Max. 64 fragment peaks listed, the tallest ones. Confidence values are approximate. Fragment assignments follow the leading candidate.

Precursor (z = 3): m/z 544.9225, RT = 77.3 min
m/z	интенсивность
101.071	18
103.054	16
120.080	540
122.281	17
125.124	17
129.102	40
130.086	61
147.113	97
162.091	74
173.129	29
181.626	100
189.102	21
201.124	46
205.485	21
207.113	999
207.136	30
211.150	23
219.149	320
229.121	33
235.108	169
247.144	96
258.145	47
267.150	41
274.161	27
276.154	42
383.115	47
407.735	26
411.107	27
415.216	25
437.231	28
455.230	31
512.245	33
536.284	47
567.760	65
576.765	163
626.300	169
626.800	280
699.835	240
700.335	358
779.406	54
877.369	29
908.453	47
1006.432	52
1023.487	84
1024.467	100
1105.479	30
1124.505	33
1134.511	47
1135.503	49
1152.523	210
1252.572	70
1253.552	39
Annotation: 147.113 [y1]; 276.154 [y2]; 779.406 [y6]; 908.453 [y7]; 1023.487 [y8]; 512.245 [y8 2+]; 1152.523 [y9]; 576.765 [y9 2+]; 626.300 [y10 2+]; 699.835 [y11 2+]; 235.108 [b2]; 129.102 [y1-H2O]; 130.086 [y1-NH3]; 258.145 [y2-H2O]; 1134.511 [y9-H2O]; 1135.503 [y9-NH3]; 567.760 [y9-H2O 2+]; 207.113 [a2]; 201.124 [internal VE-CO]; 219.149 [internal FV-CO]; 229.121 [internal VE]; 247.144 [internal FV]; 120.080 [Imm-F]; 700.335 [y11 2+ 13C]
Candidate peptides:
* SFFVEDEERAFEK (confidence 0.99)
Mods: none
Elemental formula: C74H105N17O25
Intensity explained: 76%
Cleavages seen: 8 of 12
Residues the ladder does not order: S1-F2, E8-F11

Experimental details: The sample is from Arabidopsis thaliana. The sample was digested using trypsin. Data were collected with HCD fragmentation on Orbitrap Fusion.